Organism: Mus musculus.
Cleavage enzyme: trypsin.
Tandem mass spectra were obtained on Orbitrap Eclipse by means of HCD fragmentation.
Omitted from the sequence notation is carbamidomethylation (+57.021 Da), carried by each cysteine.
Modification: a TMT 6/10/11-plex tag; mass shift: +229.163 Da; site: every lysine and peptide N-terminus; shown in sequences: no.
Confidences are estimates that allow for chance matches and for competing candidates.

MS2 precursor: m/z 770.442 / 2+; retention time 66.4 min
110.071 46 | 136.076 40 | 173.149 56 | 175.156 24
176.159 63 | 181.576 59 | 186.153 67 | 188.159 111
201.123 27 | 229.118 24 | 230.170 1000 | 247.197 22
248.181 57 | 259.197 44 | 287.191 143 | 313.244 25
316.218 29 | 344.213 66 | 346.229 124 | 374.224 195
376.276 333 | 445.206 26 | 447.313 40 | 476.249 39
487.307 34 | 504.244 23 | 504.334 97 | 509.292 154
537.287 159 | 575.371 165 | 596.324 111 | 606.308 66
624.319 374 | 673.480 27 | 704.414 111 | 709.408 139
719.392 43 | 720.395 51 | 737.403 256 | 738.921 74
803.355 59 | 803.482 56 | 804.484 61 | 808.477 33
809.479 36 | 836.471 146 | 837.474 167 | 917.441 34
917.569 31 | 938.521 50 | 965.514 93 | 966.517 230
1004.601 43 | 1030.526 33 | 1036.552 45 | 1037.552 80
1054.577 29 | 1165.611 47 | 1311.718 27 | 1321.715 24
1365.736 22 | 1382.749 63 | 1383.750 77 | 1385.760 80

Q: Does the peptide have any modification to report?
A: No, nothing to report.

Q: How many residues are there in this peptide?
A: 10 residues in total.

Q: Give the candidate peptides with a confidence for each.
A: GSYSLVEAQK (0.99)

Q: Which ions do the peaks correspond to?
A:
376.276 → y1 +K
504.334 → y2 +Q
575.371 → y3 +A
704.414 → y4 +E
803.482 → y5 +V
287.191 → b1 +G
374.224 → b2 +S
537.287 → b3 +Y
624.319 → b4 +S
737.403 → b5 +L
836.471 → b6 +V
965.514 → b7 +E
1036.552 → b8 +A
487.307 → y2-NH3
606.308 → b4-H2O
719.392 → b5-H2O
259.197 → a1
346.229 → a2
509.292 → a3
596.324 → a4
709.408 → a5
808.477 → a6
201.123 → int. SL
229.118 → int. VE
136.076 → Y immonium
230.170 → intact tag

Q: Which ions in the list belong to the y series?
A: y1, y2, y3, y4 and y5.

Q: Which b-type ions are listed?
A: b1, b2, b3, b4, b5, b6, b7 and b8.

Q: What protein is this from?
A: Vascular cell adhesion protein 1 (Vcam1, P29533), residues 727 to 736.